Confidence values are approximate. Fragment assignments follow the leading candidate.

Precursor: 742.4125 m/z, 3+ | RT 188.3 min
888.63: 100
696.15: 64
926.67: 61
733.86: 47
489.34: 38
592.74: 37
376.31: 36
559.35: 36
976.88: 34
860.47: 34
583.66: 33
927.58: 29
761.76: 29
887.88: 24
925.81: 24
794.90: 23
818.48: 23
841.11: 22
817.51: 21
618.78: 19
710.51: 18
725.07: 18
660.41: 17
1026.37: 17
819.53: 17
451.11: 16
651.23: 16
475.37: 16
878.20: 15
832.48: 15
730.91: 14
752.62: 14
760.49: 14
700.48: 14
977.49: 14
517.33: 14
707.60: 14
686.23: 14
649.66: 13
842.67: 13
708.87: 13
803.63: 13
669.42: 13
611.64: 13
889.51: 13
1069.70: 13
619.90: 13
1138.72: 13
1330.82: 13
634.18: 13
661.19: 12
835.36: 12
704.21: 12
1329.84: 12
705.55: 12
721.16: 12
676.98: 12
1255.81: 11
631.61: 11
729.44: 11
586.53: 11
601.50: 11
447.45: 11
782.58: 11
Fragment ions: y7 at 817.51 | y8 +A at 888.63 | y14 2+ at 760.49 | b8 2+ at 583.66 | b10 2+ +AT at 669.42 | b12 2+ +AI at 761.76 | b16 2+ at 976.88 | b17 2+ +V at 1026.37 | b11-H2O 2+ at 696.15 | y13 2+ or y6 at 704.21 | y8 iso1 at 889.51
Call: [TMT6plex]-VDYVLFQAATAIMEAVVR (0.85); else other (0.15)
Mods: a TMT 6/10/11-plex tag on the N-terminus
Explained intensity: 26%
Cleavages seen: 7 of 17
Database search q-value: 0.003
Protein: Exportin-4 (XPO4, Q9C0E2)
Measured neutral mass: 2224.216 Da

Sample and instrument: Origin (species): Homo sapiens. The sample: run type: fraction series; strain: Jurkat; material: cells; health: T-cell acute lymphoblastic leukemia cell line; time: 4 hours; tmt channels: vehicle (DMSO) x3, ALV1 1 µM, ALV2 1 µM; fraction: 8. The proteins had been digested by trypsin. Fragment spectra were generated by CID and measured on Orbitrap Fusion Lumos. Low-resolution MS/MS; allow 0.5 m/z on fragment masses.